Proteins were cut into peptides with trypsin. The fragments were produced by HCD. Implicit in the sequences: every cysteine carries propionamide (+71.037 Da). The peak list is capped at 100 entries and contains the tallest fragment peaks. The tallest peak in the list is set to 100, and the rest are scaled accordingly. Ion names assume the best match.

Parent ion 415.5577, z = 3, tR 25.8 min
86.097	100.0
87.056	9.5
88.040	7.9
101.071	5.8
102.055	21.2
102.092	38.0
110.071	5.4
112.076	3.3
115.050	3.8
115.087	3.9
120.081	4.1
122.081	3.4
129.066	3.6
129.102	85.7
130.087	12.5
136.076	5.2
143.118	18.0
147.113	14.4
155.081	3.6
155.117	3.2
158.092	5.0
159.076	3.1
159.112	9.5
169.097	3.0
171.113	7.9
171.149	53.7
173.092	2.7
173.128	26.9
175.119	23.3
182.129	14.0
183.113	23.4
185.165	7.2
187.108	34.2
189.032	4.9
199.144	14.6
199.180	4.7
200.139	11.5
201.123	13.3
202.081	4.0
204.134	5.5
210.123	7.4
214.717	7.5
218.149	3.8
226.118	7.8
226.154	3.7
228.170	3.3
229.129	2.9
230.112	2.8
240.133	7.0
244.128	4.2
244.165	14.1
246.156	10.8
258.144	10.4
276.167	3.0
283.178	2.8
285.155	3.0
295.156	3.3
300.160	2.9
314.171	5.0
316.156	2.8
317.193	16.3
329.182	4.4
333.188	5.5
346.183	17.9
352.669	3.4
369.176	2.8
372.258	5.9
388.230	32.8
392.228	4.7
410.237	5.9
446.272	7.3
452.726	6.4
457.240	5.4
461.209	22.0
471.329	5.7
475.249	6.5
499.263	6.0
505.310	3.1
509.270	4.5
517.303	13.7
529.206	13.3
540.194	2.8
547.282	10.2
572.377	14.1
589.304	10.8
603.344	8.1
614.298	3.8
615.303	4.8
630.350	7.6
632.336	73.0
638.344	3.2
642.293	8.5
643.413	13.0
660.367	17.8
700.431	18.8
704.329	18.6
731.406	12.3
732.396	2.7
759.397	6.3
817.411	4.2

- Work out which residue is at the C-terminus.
  R, that is, arginine.

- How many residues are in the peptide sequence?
  11 residues.

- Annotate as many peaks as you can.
  175.119 -> y1 +R, 346.183 -> y3 +GN, 461.209 -> y4 +D, 589.304 -> y5 +K, 295.156 -> y5++, 704.329 -> y6 +D, 352.669 -> y6++, 817.411 -> y7 +I, 452.726 -> y8++ +S, 509.270 -> y9++ +L, 158.092 -> y1-NH3, 210.123 -> b2-H2O, 410.237 -> b4-H2O, 638.344 -> b6-H2O, 101.071 -> a1, 200.139 -> a2, 86.097 -> imm. L/I, 87.056 -> imm. N, 88.040 -> imm. D

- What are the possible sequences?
  QVLSIDKDGNR [secure, 99%]

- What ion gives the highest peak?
  m/z 86.097 is assigned as imm. L/I, that is, the immonium ion of leucine or isoleucine.